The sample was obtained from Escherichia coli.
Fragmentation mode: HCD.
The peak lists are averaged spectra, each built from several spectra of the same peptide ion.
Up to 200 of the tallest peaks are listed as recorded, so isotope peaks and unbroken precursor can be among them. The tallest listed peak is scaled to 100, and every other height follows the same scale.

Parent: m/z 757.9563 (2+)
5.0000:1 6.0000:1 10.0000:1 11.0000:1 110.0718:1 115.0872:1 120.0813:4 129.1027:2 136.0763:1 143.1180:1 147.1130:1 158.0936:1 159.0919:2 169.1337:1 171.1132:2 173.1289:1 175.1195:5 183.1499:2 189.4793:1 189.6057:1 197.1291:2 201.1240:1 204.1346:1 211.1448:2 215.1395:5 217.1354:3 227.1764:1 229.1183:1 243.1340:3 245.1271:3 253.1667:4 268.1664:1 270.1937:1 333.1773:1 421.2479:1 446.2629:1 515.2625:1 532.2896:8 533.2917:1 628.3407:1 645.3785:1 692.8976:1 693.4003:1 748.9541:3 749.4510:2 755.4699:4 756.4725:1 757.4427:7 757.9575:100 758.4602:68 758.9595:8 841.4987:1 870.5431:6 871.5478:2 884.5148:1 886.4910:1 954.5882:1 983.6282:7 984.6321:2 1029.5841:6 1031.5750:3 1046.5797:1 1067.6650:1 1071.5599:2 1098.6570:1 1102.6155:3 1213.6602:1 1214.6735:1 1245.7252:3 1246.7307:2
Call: LRFDLPVLLSVSR [99%]
PTMs: none
Chemical formula: C70H119N19O18
Calculated mass: 1513.8980 Da
Explained intensity: 81%
Backbone bonds with an ion: 8 of 12
Fragment assignments: 757.9575 prec 2+; 758.4602 prec 2+ isotope; 758.9595 prec 2+ 2nd isotope; 532.2896 b4; 983.6282 y9; 870.5431 y8; 175.1195 y1; 120.0813 imm(F); 253.1667 b2-NH3; 1245.7252 y11; 245.1271 y2-NH3; 748.9541 prec-H2O 2+; 984.6321 y9 isotope; 749.4510 prec-H2O 2+ isotope; 197.1291 int(PV); 211.1448 int(LP); 183.1499 int(LP-CO); 871.5478 y8 isotope; 1246.7307 y11 isotope; 169.1337 int(PV-CO); 201.1240 int(LS); 270.1937 b2; 515.2625 b4-NH3; 533.2917 b4 isotope; 954.5882 b8; 841.4987 b7; 645.3785 b5; 1098.6570 y10; 173.1289 int(LS-CO); 227.1764 int(LL); 158.0936 y1-NH3; 1067.6650 b9; 692.8976 y12-NH3 2+; 421.2479 b7 2+; 693.4003 y12-NH3 2+ isotope; 229.1183 int(DL)